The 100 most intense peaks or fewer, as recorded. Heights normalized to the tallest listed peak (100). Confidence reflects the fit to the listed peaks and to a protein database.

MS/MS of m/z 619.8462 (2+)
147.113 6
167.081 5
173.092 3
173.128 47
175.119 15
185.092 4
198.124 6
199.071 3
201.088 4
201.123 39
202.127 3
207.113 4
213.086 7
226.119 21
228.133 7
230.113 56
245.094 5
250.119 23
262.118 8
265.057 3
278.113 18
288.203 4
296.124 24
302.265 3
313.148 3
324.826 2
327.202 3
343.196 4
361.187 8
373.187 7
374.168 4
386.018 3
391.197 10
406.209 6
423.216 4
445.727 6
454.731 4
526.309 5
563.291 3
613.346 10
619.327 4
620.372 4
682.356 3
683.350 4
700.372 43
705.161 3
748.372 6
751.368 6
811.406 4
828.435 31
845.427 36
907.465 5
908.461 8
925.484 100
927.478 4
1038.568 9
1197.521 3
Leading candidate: SILPQSSTHIR, very strong, 99%
Mods: none; Formula: C53H91N17O17; Monoisotopic mass: 1237.6779 Da; Precursor mass error: -0.0 ppm; Bonds covered: 8 of 10; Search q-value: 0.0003; From protein: Mediator of RNA polymerase II transcription subunit 14 (MED14, O60244); Residues: 905-915; Precursor neutral mass: 1237.678 Da; Order taken from the database: S1-I2, T8-H9
What each peak is: 173.128 a2 | 175.119 y1 | 198.124 internal PQ-28 | 201.123 b2 | 202.127 b2 13C | 226.119 internal PQ | 288.203 y2 | 313.148 internal PQS | 406.209 y7-17(2+) | 454.731 y8-17(2+) | 526.309 y4 | 613.346 y5 | 682.356 y6-18 | 683.350 y6-17 | 700.372 y6 | 811.406 y7-17 | 828.435 y7 | 907.465 y8-18 | 908.461 y8-17 | 925.484 y8 | 1038.568 y9

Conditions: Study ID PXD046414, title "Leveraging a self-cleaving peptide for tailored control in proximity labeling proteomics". Species of origin: Homo sapiens. Sample details: material: cells; extract: streptavidin pull-down of biotinylated proteins. Proteins were cut into peptides with trypsin. Instrument of acquisition: Q Exactive HF. Note that fragments of known charge are reported as if singly charged.